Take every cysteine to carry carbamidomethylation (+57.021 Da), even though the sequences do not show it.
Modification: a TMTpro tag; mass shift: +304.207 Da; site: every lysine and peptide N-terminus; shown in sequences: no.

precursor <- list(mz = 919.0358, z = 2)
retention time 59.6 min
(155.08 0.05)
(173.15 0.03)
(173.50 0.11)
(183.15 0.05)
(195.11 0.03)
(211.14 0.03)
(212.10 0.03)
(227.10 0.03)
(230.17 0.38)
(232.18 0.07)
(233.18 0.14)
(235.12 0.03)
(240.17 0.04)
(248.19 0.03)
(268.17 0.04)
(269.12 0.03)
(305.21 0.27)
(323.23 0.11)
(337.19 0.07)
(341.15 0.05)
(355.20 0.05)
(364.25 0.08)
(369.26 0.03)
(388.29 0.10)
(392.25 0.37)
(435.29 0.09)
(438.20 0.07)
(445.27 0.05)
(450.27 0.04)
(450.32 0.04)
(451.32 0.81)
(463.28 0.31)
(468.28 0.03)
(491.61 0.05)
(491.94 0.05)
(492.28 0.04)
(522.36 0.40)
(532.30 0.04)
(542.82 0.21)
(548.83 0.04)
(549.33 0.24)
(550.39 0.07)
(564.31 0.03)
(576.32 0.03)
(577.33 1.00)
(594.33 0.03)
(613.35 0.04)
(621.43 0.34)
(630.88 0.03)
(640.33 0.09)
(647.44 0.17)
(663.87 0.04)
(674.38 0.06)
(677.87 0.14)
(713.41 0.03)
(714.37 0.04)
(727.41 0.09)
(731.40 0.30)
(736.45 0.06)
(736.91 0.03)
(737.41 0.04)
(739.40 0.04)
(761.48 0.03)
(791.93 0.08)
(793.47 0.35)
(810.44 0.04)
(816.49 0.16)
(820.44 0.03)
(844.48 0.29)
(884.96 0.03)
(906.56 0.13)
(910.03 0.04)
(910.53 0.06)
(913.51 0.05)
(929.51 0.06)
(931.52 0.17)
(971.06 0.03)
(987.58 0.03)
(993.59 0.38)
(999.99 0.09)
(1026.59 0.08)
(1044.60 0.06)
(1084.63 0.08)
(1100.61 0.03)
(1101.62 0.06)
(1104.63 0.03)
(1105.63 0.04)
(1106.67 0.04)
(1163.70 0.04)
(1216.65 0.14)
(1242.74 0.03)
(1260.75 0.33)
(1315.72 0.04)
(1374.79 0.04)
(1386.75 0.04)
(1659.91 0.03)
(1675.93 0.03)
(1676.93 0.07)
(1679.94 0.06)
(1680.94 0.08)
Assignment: SANPGISIGDVAK
Match confidence: 99%
Mods: only the fixed ones; Chemical formula: C68[13C]14H139N17[15N]4O25; Calculated mass: 1836.0602 Da; Bond coverage: 12 of 12; Source protein: High mobility group box 3 like 1 (Hmgb3, A0A0G2JVF5); Protein positions: 297-309; Protein's organism: Rattus norvegicus; Measured neutral mass: 1836.057 Da
Assignments: int(PG) (155.08); int(NP) (212.10); int(PGI) (268.17); int(NPG) (269.12); cleaved tag (305.21); int(PGIS) (355.20); a1 (364.25); b1 (392.25); a2 (435.29); b2-H2O (445.27); y1 (451.32); b2 (463.28); int(PGISI) (468.28); y2 (522.36); a3 (549.33); b3 (577.33); y3 (621.43); y10++ (630.88); b4 (674.38); b5-NH3 (714.37); b5 (731.40); y4 (736.45); y5 (793.47); a6 (816.49); b6 (844.48); y6 (906.56); precursor-H2O++ (910.03); precursor-NH3++ (910.53); b7-H2O (913.51); b7 (931.52); y7 (993.59); b8-H2O (1026.59); b8 (1044.60); b9 (1101.62); y8 (1106.67); y9 (1163.70); b10 (1216.65); y10-H2O (1242.74); y10 (1260.75); b11 (1315.72); y11 (1374.79); b12 (1386.75)

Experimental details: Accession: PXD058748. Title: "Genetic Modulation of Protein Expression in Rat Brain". Origin (species): Rattus norvegicus. Brain proteomes of two parental rat strains and 29 HXB/BXH recombinant inbred strains were profiled by TMT-based proteomics to map genetic regulation of protein expression. Runs are fractions of pooled TMT-labelled samples, so individual strains are mixed within each run. Recorded for this sample: material: whole brain. Protein digestion was performed with trypsin. Setup: Orbitrap Fusion, HCD.